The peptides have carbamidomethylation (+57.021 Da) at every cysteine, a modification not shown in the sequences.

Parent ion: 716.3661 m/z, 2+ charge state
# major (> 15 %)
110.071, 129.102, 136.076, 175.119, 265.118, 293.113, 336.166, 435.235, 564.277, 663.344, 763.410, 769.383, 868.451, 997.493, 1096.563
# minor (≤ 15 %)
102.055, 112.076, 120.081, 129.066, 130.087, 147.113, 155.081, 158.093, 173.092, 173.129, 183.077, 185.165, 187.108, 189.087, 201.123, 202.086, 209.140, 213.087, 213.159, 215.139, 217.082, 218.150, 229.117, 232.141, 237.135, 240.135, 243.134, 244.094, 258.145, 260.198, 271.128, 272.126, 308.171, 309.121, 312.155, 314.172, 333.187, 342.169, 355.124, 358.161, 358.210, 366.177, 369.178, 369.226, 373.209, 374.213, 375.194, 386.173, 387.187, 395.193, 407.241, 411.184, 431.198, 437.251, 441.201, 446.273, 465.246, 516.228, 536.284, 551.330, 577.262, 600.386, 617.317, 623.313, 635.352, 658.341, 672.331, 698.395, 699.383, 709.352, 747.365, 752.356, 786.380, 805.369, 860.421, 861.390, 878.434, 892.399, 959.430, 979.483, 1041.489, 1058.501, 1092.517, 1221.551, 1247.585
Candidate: (+27.99)-GIHVEVPPAEAER, probability 85% or none of these, probability 15%
Modified residues: formylation on the N-terminus
Formula: C62H98N18O21
Error: +1.6 ppm
Bond coverage: 7 of 12
Protein's organism: Homo sapiens
Measured neutral mass: 1430.718 Da
Order not shown by the fragments: G1-I2, P8-E12
Peak labels:
- imm E, 102.055
- imm H, 110.071
- y(1)-NH3, 158.093
- y(1), 175.119
- VE-CO internal, 201.123
- HV-CO internal, 209.140
- VE internal, 229.117
- HV internal, 237.135
- a(3), 308.171
- b(3), 336.166
- HVE internal, 366.177
- PAEA internal, 369.178
- PPAE internal, 395.193
- a(4), 407.241
- b(4), 435.235
- HVEV internal, 465.246
- a(5), 536.284
- b(5), 564.277
- y(11)(2+), 617.317
- a(6), 635.352
- b(6), 663.344
- y(6), 672.331
- y(7)-NH3, 752.356
- y(7), 769.383
- y(8), 868.451
- y(9)-H2O, 979.483
- y(9), 997.493
- y(10), 1096.563

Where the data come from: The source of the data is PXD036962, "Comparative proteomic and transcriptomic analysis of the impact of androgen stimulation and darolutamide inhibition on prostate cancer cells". The sample derives from Homo sapiens. Androgen-sensitive VCaP prostate cancer cells were stimulated with the synthetic androgen R1881 and treated with the AR antagonist darolutamide, and profiled by label-free proteomics at two time points. The study compares protein responses with transcript responses to androgen stimulation and AR inhibition. Sample details: strain: VCaP; material: prostate cancer cell line. The peptides come from proteins digested with trypsin. Spectra were recorded on Q Exactive Plus using HCD fragmentation.